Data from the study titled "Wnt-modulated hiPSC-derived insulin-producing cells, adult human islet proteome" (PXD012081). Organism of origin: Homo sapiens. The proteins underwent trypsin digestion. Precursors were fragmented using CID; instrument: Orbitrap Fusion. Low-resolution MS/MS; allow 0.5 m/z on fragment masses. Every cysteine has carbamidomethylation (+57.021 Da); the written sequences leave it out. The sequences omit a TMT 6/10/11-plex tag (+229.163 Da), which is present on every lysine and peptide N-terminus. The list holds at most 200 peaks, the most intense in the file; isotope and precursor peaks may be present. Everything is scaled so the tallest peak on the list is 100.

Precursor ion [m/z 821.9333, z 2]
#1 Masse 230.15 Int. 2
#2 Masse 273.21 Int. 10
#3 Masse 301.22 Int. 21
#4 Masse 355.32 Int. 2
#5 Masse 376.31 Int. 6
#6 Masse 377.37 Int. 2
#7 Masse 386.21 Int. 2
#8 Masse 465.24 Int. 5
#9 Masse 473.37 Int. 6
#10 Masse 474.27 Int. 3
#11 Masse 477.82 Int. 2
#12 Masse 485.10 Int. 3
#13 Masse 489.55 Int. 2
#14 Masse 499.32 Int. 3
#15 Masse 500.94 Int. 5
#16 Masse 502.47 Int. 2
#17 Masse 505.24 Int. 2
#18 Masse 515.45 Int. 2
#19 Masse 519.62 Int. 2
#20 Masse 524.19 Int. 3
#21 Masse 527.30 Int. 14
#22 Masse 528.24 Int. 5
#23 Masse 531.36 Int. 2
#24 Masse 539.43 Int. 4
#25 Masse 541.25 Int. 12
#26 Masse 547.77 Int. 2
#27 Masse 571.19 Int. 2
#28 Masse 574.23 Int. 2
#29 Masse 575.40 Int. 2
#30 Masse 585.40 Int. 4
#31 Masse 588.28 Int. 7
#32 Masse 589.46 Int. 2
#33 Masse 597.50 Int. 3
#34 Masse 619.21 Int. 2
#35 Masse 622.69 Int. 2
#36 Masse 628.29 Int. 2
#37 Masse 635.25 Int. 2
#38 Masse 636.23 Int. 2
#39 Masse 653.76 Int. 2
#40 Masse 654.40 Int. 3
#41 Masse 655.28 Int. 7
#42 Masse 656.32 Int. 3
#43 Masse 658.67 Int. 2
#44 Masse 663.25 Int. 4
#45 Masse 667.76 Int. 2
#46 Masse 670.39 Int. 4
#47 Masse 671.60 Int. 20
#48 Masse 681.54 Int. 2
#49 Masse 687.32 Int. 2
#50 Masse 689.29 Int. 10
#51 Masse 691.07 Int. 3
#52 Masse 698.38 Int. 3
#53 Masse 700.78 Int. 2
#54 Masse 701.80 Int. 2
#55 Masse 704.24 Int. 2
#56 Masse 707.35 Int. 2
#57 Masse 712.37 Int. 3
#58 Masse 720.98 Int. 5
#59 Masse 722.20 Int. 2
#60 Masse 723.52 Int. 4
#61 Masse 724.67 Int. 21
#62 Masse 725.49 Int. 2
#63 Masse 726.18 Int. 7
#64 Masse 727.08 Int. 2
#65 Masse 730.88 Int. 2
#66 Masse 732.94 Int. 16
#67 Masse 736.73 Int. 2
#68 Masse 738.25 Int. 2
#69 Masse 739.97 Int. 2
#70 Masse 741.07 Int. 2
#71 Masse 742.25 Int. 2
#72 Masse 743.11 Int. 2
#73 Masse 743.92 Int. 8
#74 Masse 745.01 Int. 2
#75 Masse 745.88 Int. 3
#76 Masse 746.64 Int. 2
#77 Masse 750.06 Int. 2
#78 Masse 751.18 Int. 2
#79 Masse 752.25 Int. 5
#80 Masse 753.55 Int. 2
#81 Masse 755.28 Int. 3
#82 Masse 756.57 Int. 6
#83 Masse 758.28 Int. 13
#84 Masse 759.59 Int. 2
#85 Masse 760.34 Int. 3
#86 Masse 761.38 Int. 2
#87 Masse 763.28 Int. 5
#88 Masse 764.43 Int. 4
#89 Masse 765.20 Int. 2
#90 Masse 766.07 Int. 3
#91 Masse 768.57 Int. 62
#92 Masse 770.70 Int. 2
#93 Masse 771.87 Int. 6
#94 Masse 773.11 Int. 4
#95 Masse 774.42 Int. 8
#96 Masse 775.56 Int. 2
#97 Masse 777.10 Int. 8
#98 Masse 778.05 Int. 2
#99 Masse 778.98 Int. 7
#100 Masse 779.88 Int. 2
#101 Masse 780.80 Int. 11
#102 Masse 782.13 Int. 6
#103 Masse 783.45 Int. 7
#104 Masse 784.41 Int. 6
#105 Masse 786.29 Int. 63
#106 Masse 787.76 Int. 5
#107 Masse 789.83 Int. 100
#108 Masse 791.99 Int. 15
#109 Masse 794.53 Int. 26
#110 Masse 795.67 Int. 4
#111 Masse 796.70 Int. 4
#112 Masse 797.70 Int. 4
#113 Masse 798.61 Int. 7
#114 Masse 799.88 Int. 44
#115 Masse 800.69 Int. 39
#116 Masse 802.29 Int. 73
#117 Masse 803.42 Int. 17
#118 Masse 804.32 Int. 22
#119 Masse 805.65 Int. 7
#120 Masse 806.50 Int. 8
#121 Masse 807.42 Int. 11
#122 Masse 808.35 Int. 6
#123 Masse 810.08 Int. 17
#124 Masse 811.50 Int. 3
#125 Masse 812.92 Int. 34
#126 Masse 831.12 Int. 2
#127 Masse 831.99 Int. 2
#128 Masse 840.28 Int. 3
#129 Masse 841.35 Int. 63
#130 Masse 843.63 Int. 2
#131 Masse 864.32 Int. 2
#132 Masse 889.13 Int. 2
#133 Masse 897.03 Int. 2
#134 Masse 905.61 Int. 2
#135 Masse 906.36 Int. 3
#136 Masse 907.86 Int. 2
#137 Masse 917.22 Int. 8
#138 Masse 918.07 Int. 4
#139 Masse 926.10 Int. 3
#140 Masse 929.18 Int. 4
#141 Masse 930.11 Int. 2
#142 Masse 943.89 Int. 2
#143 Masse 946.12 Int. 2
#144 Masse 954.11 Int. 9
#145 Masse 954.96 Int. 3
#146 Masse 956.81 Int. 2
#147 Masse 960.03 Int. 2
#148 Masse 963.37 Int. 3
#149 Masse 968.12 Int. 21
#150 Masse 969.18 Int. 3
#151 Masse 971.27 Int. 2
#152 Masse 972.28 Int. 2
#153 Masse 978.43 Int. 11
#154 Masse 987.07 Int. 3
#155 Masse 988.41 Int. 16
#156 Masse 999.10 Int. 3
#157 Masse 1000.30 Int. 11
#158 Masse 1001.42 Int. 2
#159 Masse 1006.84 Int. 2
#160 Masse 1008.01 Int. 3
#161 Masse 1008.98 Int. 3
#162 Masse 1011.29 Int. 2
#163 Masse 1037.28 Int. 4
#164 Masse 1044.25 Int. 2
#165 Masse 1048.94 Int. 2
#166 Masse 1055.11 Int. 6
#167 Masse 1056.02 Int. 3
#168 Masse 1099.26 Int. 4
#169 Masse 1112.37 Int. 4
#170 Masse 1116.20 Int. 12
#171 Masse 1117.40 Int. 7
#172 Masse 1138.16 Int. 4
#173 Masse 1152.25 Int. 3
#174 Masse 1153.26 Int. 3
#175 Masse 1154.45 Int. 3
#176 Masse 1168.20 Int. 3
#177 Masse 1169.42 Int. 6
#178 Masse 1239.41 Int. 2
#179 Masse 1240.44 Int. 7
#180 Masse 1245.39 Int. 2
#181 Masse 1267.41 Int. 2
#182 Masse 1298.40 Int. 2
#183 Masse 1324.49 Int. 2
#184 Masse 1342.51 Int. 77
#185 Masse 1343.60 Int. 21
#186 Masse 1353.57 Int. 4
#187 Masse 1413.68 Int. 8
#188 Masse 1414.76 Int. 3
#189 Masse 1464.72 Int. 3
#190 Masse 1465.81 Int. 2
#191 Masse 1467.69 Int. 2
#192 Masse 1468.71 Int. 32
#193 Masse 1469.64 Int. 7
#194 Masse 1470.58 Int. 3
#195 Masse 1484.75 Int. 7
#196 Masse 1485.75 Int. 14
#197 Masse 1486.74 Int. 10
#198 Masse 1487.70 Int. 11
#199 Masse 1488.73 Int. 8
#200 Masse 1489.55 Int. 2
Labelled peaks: 531.36 (y5); 588.28 (y6); 689.29 (y7); 802.29 (y8); 988.41 (y10); 1342.51 (y13); 301.22 (b1); 527.30 (b3); 655.28 (b4); 841.35 (b6); 1353.57 (b12); 1468.71 (b13); 273.21 (a1); 499.32 (a3); 698.38 (a5); 812.92 (precursor-H2O^2); 528.24 (b3 13C); 589.46 (y6 13C); 656.32 (b4 13C); 803.42 (y8 13C); 1343.60 (y13 13C); 1469.64 (b13 13C)
Shortlist:
* APEQADLTGGALDR: near certain
Mods: only the fixed ones; Cleavages seen: 9 of 13; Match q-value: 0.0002